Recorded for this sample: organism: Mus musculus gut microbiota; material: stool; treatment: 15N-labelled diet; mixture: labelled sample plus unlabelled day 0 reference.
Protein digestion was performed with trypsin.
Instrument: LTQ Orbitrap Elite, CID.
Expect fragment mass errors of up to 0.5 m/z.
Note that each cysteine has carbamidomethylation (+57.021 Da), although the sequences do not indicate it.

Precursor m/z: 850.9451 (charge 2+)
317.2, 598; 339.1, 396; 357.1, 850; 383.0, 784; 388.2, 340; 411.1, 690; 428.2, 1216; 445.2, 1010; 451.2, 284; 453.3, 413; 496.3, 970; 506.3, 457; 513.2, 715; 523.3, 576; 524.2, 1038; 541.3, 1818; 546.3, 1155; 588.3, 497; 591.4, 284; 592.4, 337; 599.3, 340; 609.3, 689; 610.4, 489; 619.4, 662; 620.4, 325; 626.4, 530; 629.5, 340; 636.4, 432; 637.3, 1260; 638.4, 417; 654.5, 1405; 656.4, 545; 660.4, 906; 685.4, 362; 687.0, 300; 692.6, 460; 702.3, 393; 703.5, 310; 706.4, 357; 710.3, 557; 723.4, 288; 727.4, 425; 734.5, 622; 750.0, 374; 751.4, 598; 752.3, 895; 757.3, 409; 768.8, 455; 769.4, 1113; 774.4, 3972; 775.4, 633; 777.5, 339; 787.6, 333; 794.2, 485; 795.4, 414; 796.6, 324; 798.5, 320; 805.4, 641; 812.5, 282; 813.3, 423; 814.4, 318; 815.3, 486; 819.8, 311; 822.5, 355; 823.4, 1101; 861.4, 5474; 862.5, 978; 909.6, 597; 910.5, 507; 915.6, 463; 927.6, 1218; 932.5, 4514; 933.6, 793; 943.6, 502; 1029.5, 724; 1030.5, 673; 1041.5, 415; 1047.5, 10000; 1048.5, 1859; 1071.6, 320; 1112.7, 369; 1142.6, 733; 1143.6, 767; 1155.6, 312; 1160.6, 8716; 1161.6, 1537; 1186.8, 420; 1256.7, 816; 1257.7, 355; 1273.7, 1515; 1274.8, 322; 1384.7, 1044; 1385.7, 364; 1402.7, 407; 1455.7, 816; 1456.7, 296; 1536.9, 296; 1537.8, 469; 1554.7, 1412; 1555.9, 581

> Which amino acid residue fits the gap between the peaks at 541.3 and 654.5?
With a residue mass of 113.1, leucine or isoleucine (L/I) matches the gap of 113.2.

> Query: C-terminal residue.
K, lysine.

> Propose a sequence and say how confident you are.
LANEILDAANNTGASVK (99%)

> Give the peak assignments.
861.4: y9, 932.5: y10, 1047.5: y11, 1160.6: y12, 1273.7: y13, 1402.7: y14, 428.2: b4, 541.3: b5, 654.5: b6, 769.4: b7, 1455.7: b15, 1554.7: b16, 1029.5: y11-H2O, 1142.6: y12-H2O, 1143.6: y12-NH3, 1256.7: y13-NH3, 1384.7: y14-H2O, 411.1: b4-NH3, 523.3: b5-H2O, 524.2: b5-NH3, 636.4: b6-H2O, 751.4: b7-H2O, 752.3: b7-NH3, 822.5: b8-H2O, 823.4: b8-NH3, 1537.8: b16-NH3, 626.4: a6, 812.5: a8, 637.3: b6-NH3 or y13++, 862.5: y9 isotope, 933.6: y10 isotope, 1048.5: y11 isotope, 1161.6: y12 isotope, 1257.7: y13-NH3 isotope, 1274.8: y13 isotope, 1456.7: b15 isotope, 1555.9: b16 isotope